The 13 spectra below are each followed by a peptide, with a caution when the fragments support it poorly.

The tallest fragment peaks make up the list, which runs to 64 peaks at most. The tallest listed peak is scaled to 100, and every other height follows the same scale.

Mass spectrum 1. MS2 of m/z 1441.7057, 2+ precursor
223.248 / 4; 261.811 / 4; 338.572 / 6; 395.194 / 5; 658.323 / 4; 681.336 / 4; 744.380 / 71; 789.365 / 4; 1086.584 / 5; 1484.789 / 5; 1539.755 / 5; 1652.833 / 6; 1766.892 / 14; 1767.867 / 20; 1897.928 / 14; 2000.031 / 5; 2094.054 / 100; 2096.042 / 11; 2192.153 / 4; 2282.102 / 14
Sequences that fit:
1. GGIEMLGMPVMGGPAAAEAGELVPMVAGNR, probability 60%
Annotated peaks:
* 744.380 = y7
* 1652.833 = y17
* 1766.892 = y19
* 1897.928 = y20
* 2094.054 = y22
* 2282.102 = y24
* 658.323 = b7
* 789.365 = b8

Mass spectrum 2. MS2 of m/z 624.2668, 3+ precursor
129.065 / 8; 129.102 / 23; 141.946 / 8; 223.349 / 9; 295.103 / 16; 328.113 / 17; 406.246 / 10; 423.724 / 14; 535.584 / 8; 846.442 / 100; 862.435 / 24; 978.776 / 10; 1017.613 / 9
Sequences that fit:
1. AGMTGM(+15.99)DDTEPDDIKMK, probability 30%
2. AGM(+15.99)TGMDDTEPDDIKMK, probability 25%
The doubt is over which residue is modified.
Annotated peaks (best match):
* 406.246 = y3
* 846.442 = y7
* 423.724 = y7²⁺
* 129.065 = b2
* 129.102 = y1-H2O
* 328.113 = int(PDD)

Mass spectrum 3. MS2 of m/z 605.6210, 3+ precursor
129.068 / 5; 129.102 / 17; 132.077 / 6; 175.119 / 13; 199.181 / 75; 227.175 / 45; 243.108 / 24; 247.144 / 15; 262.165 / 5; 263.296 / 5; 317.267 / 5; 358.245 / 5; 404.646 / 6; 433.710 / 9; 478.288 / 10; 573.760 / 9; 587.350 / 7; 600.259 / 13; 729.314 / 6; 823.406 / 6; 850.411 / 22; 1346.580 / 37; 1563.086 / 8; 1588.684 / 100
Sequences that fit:
1. LLNQFSMDESGDRFR, probability 90%
Mods: none; Molecular formula: C77H119N23O26S; Calculated mass: 1813.8417 Da; Source protein: Beta propeller domain containing protein (NVIE_002220, A0A060HML7); Protein positions: 471-485; Species: Nitrososphaera viennensis
Annotated peaks:
* 175.119 = y1
* 478.288 = y3
* 433.710 = y7²⁺
* 600.259 = y10²⁺
* 1346.580 = y11
* 1588.684 = y13
* 227.175 = b2
* 729.314 = y12-NH3²⁺
* 199.181 = a2
* 243.108 = int(NQ)

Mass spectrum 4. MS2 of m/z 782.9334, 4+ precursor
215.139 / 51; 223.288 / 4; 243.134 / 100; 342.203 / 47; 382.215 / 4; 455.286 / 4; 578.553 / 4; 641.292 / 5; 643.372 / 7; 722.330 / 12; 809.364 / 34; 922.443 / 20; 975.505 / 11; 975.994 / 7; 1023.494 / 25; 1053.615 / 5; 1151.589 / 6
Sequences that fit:
1. IEVLVADKLAKPIIDDIMKTISTGSASDGK, probability 90%
Mods: none; Molecular formula: C137H238N34O46S; Calculated mass: 3127.7050 Da; Source protein: Nitrogen regulatory protein P-II (NVIE_014570, A0A060HJJ5); Protein positions: 63-92; Species: Nitrososphaera viennensis
Annotated peaks:
* 722.330 = y8
* 809.364 = y9
* 922.443 = y10
* 1023.494 = y11
* 1151.589 = y12
* 243.134 = b2
* 342.203 = b3
* 455.286 = b4
* 1053.615 = b19²⁺
* 215.139 = a2

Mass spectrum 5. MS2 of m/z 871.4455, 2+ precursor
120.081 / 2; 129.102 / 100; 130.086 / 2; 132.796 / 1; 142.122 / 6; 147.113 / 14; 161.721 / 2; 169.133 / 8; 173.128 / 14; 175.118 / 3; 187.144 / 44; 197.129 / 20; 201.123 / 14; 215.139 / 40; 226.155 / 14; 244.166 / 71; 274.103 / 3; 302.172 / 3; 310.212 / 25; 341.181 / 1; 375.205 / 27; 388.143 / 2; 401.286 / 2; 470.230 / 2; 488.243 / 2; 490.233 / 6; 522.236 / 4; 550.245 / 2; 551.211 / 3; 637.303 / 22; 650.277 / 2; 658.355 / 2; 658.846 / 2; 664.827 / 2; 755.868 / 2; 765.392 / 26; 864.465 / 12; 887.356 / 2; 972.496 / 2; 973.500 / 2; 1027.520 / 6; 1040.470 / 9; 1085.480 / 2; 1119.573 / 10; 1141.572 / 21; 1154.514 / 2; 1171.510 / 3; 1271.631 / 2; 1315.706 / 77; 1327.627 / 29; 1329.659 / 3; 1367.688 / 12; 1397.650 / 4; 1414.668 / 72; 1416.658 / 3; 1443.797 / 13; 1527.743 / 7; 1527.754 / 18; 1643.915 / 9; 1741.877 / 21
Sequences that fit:
1. LTISGENYVKFDMPK, probability 99%
Mods: none; Molecular formula: C79H124N18O24S; Calculated mass: 1740.8757 Da; Source protein: Uncharacterized protein (NVIE_004690, A0A060HH37); Protein positions: 207-221; Species: Nitrososphaera viennensis
Annotated peaks:
* 147.113 = y1
* 244.166 = y2
* 375.205 = y3
* 490.233 = y4
* 637.303 = y5
* 765.392 = y6
* 864.465 = y7
* 1027.520 = y8
* 1141.572 = y9
* 1327.627 = y11
* 1414.668 = y12
* 1527.754 = y13
* 215.139 = b2
* 1367.688 = b12
* 129.102 = y1-H2O
* 130.086 = y1-NH3
* 226.155 = y2-H2O
* 1397.650 = y12-NH3
* 755.868 = y13-NH3²⁺
* 197.129 = b2-H2O
* 310.212 = b3-H2O
* 187.144 = a2
* 1741.877 = precursor
* 173.128 = int(IS-CO)
* 201.123 = int(IS)
* 274.103 = int(SGE)
* 302.172 = int(TIS)
* 522.236 = int(KFDM)
* 120.081 = immonium F

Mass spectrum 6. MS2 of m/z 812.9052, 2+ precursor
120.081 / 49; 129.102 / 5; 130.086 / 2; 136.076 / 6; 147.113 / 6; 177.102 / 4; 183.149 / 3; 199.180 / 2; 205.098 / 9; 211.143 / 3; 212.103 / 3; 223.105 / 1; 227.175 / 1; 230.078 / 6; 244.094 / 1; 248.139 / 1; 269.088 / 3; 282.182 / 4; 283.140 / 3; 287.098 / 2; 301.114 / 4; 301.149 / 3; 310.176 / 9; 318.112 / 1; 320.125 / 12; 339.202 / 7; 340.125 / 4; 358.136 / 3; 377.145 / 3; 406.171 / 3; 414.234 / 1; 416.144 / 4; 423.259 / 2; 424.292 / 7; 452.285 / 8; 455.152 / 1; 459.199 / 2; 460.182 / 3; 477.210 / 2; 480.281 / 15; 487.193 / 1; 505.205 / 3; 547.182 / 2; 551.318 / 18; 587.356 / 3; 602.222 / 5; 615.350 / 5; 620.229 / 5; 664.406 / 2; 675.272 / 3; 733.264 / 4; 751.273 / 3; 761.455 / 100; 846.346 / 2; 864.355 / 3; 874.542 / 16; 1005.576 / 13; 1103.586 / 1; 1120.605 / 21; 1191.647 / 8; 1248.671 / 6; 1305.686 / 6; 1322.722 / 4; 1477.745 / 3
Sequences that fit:
1. FGDGGADMIPIAGLYK, probability 99%
Mods: none; Molecular formula: C74H113N17O22S; Calculated mass: 1623.7967 Da; Source protein: NH(3)-dependent NAD(+) synthetase (nadE, A0A060HL98); Protein positions: 170-185; Species: Nitrososphaera viennensis
Annotated peaks:
* 147.113 = y1
* 310.176 = y2
* 423.259 = y3
* 480.281 = y4
* 551.318 = y5
* 664.406 = y6
* 761.455 = y7
* 874.542 = y8
* 1005.576 = y9
* 1120.605 = y10
* 1191.647 = y11
* 1248.671 = y12
* 1305.686 = y13
* 1477.745 = y15
* 205.098 = b2
* 320.125 = b3
* 377.145 = b4
* 505.205 = b6
* 620.229 = b7
* 751.273 = b8
* 864.355 = b9
* 129.102 = y1-H2O
* 130.086 = y1-NH3
* 1103.586 = y10-NH3
* 487.193 = b6-H2O
* 602.222 = b7-H2O
* 733.264 = b8-H2O
* 846.346 = b9-H2O
* 177.102 = a2
* 477.210 = a6
* 183.149 = int(IP-CO)
* 211.143 = int(IP)
* 230.078 = int(GDG)
* 244.094 = int(GAD)
* 282.182 = int(PIA)
* 287.098 = int(GDGG)
* 301.114 = int(DGGA)
* 318.112 = int(ADM)
* 339.202 = int(PIAG)
* 452.285 = int(PIAGL)
* 615.350 = int(PIAGLY)
* 120.081 = immonium F
* 136.076 = immonium Y

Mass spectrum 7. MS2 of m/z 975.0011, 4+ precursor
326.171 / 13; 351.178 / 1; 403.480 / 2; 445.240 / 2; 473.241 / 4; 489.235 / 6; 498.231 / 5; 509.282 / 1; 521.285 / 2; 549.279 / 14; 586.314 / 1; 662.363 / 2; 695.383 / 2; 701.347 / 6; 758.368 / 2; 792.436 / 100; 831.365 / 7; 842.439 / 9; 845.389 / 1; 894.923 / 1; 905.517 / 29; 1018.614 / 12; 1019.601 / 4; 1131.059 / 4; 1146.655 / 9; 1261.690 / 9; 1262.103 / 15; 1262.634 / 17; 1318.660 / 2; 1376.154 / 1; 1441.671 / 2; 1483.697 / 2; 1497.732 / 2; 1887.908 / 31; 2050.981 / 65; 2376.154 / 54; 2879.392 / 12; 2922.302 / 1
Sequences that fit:
1. REPDFADGSLTENTRVVYPLDFIDGAIIPSVAGHPK, probability 90%
Mods: none; Molecular formula: C175H270N46O55; Calculated mass: 3895.9745 Da; Source protein: Phosphoenolpyruvate carboxykinase (ATP) (pckA, A0A060HP76); Protein positions: 301-336; Species: Nitrososphaera viennensis
Annotated peaks:
* 509.282 = y5
* 695.383 = y7
* 792.436 = y8
* 905.517 = y9
* 1018.614 = y10
* 1146.655 = y12
* 1261.690 = y13
* 498.231 = b4
* 831.365 = b7
* 845.389 = b15²⁺
* 894.923 = b16²⁺
* 1887.908 = b17
* 2050.981 = b18
* 1131.059 = b20²⁺
* 2376.154 = b21
* 1262.103 = b22²⁺
* 1318.660 = b23²⁺
* 1376.154 = b24²⁺
* 2879.392 = b26
* 326.171 = int(PLD)
* 473.241 = int(PLDF)
* 489.235 = int(YPLD)
* 549.279 = int(PSVAGH)
* 701.347 = int(PLDFID)

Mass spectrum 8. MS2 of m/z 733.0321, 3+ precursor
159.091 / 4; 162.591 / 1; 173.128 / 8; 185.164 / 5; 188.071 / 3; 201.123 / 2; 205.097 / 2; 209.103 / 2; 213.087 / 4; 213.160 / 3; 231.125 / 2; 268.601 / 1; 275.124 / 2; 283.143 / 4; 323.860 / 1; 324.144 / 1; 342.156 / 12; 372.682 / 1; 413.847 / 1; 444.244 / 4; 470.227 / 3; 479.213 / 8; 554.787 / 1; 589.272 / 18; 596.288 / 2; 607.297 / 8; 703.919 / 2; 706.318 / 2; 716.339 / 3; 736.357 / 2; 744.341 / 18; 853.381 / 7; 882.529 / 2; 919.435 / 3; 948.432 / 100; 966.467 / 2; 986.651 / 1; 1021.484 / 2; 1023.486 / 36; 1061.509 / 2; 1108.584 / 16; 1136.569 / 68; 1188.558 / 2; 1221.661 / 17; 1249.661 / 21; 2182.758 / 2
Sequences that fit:
1. YFEREQIGLIPDEKHHW, probability 99%
Mods: none; Molecular formula: C102H145N27O28; Calculated mass: 2196.0752 Da; Source protein: Uncharacterized protein (NVIE_004540, A0A060HGB8); Protein positions: 66-82; Species: Nitrososphaera viennensis
Annotated peaks:
* 205.097 = y1
* 342.156 = y2
* 479.213 = y3
* 736.357 = y5
* 948.432 = y7
* 1061.509 = y8
* 596.288 = b4
* 853.381 = b6
* 966.467 = b7
* 1023.486 = b8
* 1136.569 = b9
* 1249.661 = b10
* 324.144 = y2-H2O
* 283.143 = a2
* 1108.584 = a9
* 1221.661 = a10
* 213.087 = int(PD)
* 275.124 = int(HH)
* 470.227 = int(PDEK)
* 744.341 = int(PDEKHH)
* 159.091 = immonium W

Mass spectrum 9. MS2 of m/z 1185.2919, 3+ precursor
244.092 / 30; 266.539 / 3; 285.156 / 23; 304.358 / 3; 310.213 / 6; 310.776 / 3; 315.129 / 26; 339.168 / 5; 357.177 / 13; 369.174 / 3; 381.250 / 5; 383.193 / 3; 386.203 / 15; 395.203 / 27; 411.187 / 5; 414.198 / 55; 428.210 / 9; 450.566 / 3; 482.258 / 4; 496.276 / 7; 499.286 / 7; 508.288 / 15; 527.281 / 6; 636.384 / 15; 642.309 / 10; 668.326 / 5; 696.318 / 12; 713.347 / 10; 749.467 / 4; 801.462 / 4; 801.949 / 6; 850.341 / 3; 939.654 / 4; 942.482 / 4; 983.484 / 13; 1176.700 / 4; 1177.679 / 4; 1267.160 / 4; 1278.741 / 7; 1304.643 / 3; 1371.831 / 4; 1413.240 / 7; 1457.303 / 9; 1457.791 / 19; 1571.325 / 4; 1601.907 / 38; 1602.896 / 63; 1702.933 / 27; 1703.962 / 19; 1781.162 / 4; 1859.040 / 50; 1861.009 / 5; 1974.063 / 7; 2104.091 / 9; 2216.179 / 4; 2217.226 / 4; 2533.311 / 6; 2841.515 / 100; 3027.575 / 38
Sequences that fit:
1. VANEIDAPLVANMIEDGVTPNLTGQELLKLGYR, probability 90%
Mods: none; Molecular formula: C156H257N41O51S; Calculated mass: 3552.8498 Da; Source protein: Putative isocitrate lyase /carboxyphosphonoenolpyruvate phosphonomutase (NVIE_004460, A0A060HM36); Protein positions: 202-234; Species: Nitrososphaera viennensis
Annotated peaks:
* 395.203 = y3
* 508.288 = y4
* 636.384 = y5
* 749.467 = y6
* 1601.907 = y14
* 1702.933 = y15
* 1859.040 = y17
* 1974.063 = y18
* 2216.179 = y20
* 2841.515 = y26
* 3027.575 = y28
* 285.156 = b3
* 414.198 = b4
* 527.281 = b5
* 642.309 = b6
* 713.347 = b7
* 696.318 = b7-NH3
* 1571.325 = b30-H2O²⁺
* 386.203 = a4
* 499.286 = a5
* 244.092 = int(NE)
* 310.213 = int(PLV)
* 315.129 = int(ANE)
* 339.168 = int(NEI-H2O)
* 357.177 = int(NEI)
* 381.250 = int(APLV)
* 428.210 = int(ANEI)

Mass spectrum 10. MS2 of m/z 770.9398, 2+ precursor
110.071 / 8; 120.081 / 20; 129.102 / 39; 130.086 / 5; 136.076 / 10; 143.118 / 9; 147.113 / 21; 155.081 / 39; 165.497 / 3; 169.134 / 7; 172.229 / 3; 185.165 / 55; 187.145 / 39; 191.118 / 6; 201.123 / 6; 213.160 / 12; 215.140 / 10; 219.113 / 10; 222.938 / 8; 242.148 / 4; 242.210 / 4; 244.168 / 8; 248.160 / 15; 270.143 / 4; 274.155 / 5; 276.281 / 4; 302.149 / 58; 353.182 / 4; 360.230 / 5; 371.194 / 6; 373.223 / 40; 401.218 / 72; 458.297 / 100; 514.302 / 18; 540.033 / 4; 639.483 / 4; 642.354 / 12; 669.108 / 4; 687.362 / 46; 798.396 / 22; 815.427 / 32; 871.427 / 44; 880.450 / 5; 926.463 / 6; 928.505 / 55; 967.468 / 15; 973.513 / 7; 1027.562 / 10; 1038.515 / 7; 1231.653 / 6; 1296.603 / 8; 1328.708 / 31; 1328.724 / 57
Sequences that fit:
1. IVPGFVIQGGDPLTK, probability 99%
Mods: none; Molecular formula: C72H117N17O20; Calculated mass: 1539.8661 Da; Source protein: peptidylprolyl isomerase (NVIE_002170, A0A060HGF4); Protein positions: 46-60; Species: Nitrososphaera viennensis
Annotated peaks:
* 147.113 = y1
* 248.160 = y2
* 458.297 = y4
* 687.362 = y7
* 815.427 = y8
* 928.505 = y9
* 1027.562 = y10
* 1231.653 = y12
* 1328.724 = y13
* 213.160 = b2
* 514.302 = b5
* 129.102 = y1-H2O
* 130.086 = y1-NH3
* 798.396 = y8-NH3
* 185.165 = a2
* 155.081 = int(PG)
* 187.145 = int(LT-CO)
* 215.140 = int(LT)
* 242.148 = int(IQ)
* 302.149 = int(PGF)
* 360.230 = int(FVI)
* 401.218 = int(VPGF)
* 120.081 = immonium F

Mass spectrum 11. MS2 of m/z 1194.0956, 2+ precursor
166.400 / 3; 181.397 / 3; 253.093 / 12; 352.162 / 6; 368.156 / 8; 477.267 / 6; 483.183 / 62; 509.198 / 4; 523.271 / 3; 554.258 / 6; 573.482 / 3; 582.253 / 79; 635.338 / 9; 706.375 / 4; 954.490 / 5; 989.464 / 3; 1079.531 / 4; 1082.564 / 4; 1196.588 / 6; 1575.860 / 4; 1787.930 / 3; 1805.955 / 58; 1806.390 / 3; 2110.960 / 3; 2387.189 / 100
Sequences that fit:
1. TEHDVPAKEAINQTFAGTGSSVK, probability 90%
Mods: none; Molecular formula: C102H163N29O37; Calculated mass: 2386.1765 Da; Source protein: Putative 4Fe-4S ferredoxin iron-sulfur binding domain protein (NVIE_023810, A0A060HU55); Protein positions: 91-113; Species: Nitrososphaera viennensis
Annotated peaks:
* 477.267 = y5
* 635.338 = y7
* 706.375 = y8
* 954.490 = y10
* 1196.588 = y12
* 1805.955 = y18
* 368.156 = b3
* 483.183 = b4
* 582.253 = b5
* 1787.930 = y18-H2O
* 989.464 = b9-H2O
* 554.258 = a5
* 2387.189 = precursor
* 253.093 = int(HD)
* 352.162 = int(HDV)

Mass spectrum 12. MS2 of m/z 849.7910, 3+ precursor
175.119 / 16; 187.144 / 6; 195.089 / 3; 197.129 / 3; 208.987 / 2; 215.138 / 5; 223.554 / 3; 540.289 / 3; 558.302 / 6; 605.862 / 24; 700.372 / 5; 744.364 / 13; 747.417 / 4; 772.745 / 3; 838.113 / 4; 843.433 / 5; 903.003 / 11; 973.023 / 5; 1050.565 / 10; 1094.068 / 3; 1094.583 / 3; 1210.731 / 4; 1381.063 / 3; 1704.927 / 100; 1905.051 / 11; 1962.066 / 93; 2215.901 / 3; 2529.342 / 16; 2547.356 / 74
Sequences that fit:
1. LTFSHGTVPNPADAILHIFQGRR, probability 90%
Mods: none; Molecular formula: C115H179N35O31; Calculated mass: 2546.3506 Da; Source protein: Nickel pincer cofactor biosynthesis protein LarC (NVIE_013770, A0A060HR12); Protein positions: 170-192; Species: Nitrososphaera viennensis
Annotated peaks:
* 175.119 = y1
* 1210.731 = y10
* 605.862 = y10²⁺
* 747.417 = y13²⁺
* 1704.927 = y15
* 1905.051 = y17
* 1962.066 = y18
* 215.138 = b2
* 744.364 = b7
* 843.433 = b8
* 973.023 = y18-NH3²⁺
* 197.129 = b2-H2O
* 187.144 = a2
* 2547.356 = precursor
* 195.089 = int(HG)

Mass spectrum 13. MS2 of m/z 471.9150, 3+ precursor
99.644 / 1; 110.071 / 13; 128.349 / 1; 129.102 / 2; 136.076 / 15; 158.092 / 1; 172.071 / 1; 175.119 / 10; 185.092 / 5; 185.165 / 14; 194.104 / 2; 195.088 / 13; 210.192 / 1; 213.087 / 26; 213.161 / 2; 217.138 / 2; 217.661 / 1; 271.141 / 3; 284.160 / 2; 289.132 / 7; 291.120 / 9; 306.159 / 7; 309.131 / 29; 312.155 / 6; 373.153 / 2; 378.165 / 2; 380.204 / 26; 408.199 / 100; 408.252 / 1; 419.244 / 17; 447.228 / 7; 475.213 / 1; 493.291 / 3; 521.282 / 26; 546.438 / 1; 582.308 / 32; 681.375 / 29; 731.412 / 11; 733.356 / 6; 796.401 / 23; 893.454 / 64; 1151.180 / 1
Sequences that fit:
1. HGNVLPDVYLMR, probability 99%
Mods: none; Molecular formula: C63H100N18O17S; Calculated mass: 1412.7235 Da; Source protein: Putative GTP binding protein (NVIE_006170, A0A060HHK9); Protein positions: 339-350; Species: Nitrososphaera viennensis
Annotated peaks:
* 175.119 = y1
* 306.159 = y2
* 419.244 = y3
* 582.308 = y4
* 681.375 = y5
* 796.401 = y6
* 893.454 = y7
* 447.228 = y7²⁺
* 195.088 = b2
* 309.131 = b3
* 408.199 = b4
* 521.282 = b5
* 733.356 = b7
* 158.092 = y1-NH3
* 289.132 = y2-NH3
* 291.120 = b3-H2O
* 380.204 = a4
* 493.291 = a5
* 172.071 = int(GN)
* 185.092 = int(PD-CO)
* 185.165 = int(VL-CO)
* 213.087 = int(PD)
* 213.161 = int(VL)
* 271.141 = int(GNV)
* 312.155 = int(PDV)
* 378.165 = int(DVY)
* 110.071 = immonium H
* 136.076 = immonium Y

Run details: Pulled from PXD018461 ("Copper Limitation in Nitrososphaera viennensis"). The material is from Nitrososphaera viennensis EN76. Peptides were generated by digestion with trypsin. Tandem mass spectra were obtained on Q Exactive Plus. Where isotope peaks gave a fragment's charge, it was converted to its singly charged m/z.